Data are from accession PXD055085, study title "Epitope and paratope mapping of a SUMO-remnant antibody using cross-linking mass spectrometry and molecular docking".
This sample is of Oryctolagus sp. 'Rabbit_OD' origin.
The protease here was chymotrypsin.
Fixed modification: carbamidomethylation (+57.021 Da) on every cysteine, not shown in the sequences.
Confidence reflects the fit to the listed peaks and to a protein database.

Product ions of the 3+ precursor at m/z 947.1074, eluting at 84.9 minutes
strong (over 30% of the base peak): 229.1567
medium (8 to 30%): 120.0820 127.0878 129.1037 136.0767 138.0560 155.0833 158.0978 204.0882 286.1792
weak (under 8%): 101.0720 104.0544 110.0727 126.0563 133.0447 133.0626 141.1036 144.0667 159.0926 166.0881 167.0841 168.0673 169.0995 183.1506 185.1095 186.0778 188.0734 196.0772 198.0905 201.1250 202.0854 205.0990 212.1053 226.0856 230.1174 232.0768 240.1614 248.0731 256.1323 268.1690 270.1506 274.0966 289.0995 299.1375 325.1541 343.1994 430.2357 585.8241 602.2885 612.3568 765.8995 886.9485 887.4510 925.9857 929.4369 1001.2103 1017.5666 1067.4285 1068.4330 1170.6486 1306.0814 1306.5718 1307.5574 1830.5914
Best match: [Delta:H(2)C(2)]-WGTKIKDAMICAGASGVSSCMGDSGGPL (0.30)
Neutral mass: 2838.300 Da
Marked peaks: 104.0544: immonium M | 127.0878: internal-GP-CO | 133.0447: immonium C(cam) | 155.0833: internal-GP | 159.0926: immonium W | 185.1095: a1 | 202.0854: internal-SGG | 212.1053: internal-GGP | 229.1567: y2 | 232.0768: internal-CA | 248.0731: internal-SC | 268.1690: y3-H2O | 286.1792: y3 | 289.0995: internal-CAG | 299.1375: internal-SGGP | 343.1994: y4 | 430.2357: y5 | 585.8241: b10 2+ | 602.2885: y7 | 612.3568: b5 | 886.9485: b17 2+ | 1067.4285: y11 | 1068.4330: y11 isotope | 1170.6486: b10 | 1306.0814: b26 2+ | 1306.5718: b26 2+ isotope